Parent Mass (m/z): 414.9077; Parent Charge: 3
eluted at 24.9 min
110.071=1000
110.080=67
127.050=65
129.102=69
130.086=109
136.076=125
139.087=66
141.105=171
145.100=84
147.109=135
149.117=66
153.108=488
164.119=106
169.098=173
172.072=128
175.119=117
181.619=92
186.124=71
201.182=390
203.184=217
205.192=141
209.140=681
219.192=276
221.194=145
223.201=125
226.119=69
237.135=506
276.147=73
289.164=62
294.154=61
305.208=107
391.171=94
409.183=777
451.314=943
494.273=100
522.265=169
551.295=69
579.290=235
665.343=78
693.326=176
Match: HVGDLGNVK[+304.2054]
Reliability: very high
Calculated mass: 1241.7035 Da; Bonds covered: 7 of 8; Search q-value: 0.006; Neutral mass: 1241.701 Da; Order not shown by the fragments: H1-V2
Explained peaks:
451.314 → y(1)
237.135 → b(2)
294.154 → b(3)
409.183 → b(4)
522.265 → b(5)
579.290 → b(6)
693.326 → b(7)
276.147 → b(3)-H2O
391.171 → b(4)-H2O
209.140 → a(2)
494.273 → a(5)
551.295 → a(6)
172.072 → internal-GN
110.071 → imm(H)

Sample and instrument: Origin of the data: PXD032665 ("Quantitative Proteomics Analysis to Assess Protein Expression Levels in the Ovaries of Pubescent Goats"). Taxonomy: Capra hircus. Recorded for this sample: strain: Anhui white goat; material: ovary; itraq mix: prepubertal and pubertal ovaries. Proteolytic enzyme: trypsin. Data acquired on Q Exactive HF.